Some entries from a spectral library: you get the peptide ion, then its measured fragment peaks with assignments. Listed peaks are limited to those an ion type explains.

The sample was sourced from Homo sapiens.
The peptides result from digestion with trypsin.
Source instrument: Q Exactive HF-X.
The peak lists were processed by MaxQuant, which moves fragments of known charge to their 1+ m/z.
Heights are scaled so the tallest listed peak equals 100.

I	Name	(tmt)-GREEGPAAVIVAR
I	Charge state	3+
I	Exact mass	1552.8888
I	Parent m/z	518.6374
m/z;Rel. Int. %;ion
102.0548;4;imm. E
112.0868;4;imm. R-NH3
155.0814;5;internal GP
158.0923;6;y(1)-NH3
175.1188;30;y(1)
185.1647;3;internal VI-CO
213.1596;3;internal VI
222.1497;3;b(2)²⁺
229.1295;7;y(2)-NH3
230.1700;15;cleaved tag
246.1559;3;y(2)
328.1975;3;y(3)-NH3
426.2658;3;b(2)-NH3
458.3081;14;y(4)
544.3400;6;a(3)
555.3092;7;b(3)-NH3
557.3764;11;y(5)
572.3354;3;b(3)
628.4134;12;y(6)
673.3828;12;a(4)
684.3518;5;b(4)-NH3
699.4503;9;y(7)
701.3775;10;b(4)
741.3732;20;b(5)-NH3
758.3986;7;b(5)
796.5035;9;y(8)
838.4276;5;b(6)-NH3
853.5248;10;y(9)
898.4940;8;a(7)
926.4894;11;b(7)
969.5311;11;a(8)
997.5259;36;b(8)
1068.5995;15;a(9)
1096.5948;49;b(9)
1181.6832;3;a(10)
1209.6790;20;b(10)
1553.8951;100;parent
$$$$
Confidence: near certain